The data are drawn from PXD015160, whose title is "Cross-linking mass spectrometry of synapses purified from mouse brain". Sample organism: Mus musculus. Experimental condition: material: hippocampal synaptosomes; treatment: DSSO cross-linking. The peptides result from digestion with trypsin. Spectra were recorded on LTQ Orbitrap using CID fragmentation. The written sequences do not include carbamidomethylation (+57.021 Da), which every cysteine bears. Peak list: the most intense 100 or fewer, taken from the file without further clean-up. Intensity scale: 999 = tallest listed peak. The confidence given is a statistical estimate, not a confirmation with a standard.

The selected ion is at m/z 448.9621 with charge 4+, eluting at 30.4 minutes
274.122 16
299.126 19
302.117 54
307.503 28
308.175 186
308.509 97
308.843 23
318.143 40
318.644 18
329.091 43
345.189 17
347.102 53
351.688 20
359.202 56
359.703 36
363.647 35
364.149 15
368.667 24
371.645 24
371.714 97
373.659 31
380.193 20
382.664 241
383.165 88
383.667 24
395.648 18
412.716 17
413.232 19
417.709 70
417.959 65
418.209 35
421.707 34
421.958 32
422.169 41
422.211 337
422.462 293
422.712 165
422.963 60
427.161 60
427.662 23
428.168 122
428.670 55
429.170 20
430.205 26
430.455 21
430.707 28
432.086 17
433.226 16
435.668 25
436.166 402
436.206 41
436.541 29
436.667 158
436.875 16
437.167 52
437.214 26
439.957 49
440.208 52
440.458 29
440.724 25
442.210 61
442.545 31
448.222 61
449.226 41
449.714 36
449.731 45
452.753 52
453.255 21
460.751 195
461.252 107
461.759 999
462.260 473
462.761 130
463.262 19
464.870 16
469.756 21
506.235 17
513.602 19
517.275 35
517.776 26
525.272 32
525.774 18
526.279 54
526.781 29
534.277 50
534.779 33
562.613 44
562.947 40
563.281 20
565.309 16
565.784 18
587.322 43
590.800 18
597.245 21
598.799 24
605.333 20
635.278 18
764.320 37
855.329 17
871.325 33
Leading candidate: no reliable match
Measured neutral mass: 1791.819 Da